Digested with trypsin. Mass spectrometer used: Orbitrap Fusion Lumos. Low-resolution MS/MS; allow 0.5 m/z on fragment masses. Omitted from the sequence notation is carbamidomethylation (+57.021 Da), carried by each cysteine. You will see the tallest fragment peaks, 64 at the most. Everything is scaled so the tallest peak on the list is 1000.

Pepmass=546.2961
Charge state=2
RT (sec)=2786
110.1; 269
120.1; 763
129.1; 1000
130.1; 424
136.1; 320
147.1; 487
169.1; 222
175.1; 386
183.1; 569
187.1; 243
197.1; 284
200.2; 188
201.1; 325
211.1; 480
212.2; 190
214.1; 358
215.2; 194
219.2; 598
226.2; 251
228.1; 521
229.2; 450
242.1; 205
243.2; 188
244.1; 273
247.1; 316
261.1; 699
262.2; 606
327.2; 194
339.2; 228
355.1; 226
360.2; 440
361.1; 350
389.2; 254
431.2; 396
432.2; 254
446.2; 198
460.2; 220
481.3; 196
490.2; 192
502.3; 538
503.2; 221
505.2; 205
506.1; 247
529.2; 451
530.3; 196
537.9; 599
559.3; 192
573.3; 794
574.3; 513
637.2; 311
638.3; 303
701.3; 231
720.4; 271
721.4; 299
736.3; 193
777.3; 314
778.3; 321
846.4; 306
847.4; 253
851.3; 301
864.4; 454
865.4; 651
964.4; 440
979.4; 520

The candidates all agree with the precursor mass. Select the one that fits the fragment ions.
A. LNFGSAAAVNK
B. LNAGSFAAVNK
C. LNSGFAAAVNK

Pick C, LNSGFAAAVNK. The counts of b and y ions that match are 10 for A, 9 for B and 13 for C.

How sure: secure
Interpreted peaks:
120.1 → imm F
129.1 → y1-H2O
147.1 → y1
200.2 → a2
211.1 → b2-NH3
228.1 → b2
244.1 → y2-NH3
261.1 → y2
355.1 → b4-NH3
360.2 → y3
389.2 → y8²⁺
431.2 → y4
490.2 → y10²⁺
502.3 → y5
503.2 → y5 isotope
573.3 → y6
720.4 → y7
777.3 → y8
864.4 → y9